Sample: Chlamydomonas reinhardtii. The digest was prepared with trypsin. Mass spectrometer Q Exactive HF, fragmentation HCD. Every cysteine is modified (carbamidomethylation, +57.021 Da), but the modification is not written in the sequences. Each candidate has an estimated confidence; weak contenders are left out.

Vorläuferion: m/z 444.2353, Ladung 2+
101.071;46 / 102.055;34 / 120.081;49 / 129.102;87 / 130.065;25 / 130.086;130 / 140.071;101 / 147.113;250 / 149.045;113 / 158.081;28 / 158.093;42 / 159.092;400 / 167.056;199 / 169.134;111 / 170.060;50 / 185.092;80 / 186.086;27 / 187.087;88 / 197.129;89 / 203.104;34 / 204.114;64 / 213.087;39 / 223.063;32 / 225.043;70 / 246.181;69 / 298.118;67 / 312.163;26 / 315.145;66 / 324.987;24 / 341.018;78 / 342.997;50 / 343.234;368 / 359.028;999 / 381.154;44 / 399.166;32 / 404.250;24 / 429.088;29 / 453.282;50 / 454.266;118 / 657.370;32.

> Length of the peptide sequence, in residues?
The peptide has 7 residues.

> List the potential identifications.
ETWQPVK (near certain)

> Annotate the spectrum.
m/z 147.11: y1+
m/z 246.18: y2+
m/z 343.23: y3+
m/z 657.37: y5+
m/z 129.10: y1-H2O+
m/z 130.09: y1-NH3+
m/z 453.28: y4-H2O+
m/z 454.27: y4-NH3+
m/z 213.09: b2-H2O+
m/z 399.17: b3-H2O+
m/z 102.06: a1+
m/z 203.10: a2+
m/z 101.07: Imm-Q
m/z 159.09: Imm-W

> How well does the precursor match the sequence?
Compared with the calculated m/z (444.2347), the error amounts to +1.3 ppm.